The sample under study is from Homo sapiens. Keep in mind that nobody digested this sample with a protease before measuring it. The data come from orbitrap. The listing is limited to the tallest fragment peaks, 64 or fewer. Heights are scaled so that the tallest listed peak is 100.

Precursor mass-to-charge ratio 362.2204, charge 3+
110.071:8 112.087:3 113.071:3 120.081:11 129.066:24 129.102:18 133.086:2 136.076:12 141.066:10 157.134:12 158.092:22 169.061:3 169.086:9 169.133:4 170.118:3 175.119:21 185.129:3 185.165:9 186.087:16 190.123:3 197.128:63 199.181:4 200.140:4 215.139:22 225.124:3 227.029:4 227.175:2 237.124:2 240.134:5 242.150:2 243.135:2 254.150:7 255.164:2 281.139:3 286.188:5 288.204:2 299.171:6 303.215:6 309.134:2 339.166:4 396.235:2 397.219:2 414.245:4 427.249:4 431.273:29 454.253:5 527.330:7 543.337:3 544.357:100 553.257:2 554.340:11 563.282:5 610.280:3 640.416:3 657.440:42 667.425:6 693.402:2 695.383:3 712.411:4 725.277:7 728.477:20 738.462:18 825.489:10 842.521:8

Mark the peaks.
- y1+ +R, 175.12
- y2+ +K, 303.22
- y3+ +Q, 431.27
- y4+ +L, 544.36
- y5+ +I, 657.44
- y6+ +A, 728.48
- y7+ +N, 842.52
- b2+ +EI, 243.14
- y1-NH3+, 158.09
- y2-NH3+, 286.19
- y3-NH3+, 414.25
- y4-NH3+, 527.33
- y5-NH3+, 640.42
- y7-NH3+, 825.49
- b2-H2O+, 225.12
- b3-H2O+, 339.17
- a2+, 215.14
- AI-CO internal, 157.13
- AI internal, 185.13
- NA internal, 186.09
- IL-CO internal, 199.18
- IL internal, 227.18
- LQ internal, 242.15
- INA internal, 299.17
- immonium R-NH3, 112.09

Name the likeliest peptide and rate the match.
1. EINAILQKR	99%

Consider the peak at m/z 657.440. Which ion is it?
The ion observed at m/z 657.440 is y5+. It represents the last 5 residues (ILQKR), charge 1+.

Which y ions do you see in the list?
y1, y2, y3, y4, y5, y6 and y7.

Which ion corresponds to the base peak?
The signal at m/z 544.357 is annotated y4+: the last 4 residues (LQKR), charge 1+.

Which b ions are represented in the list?
b2.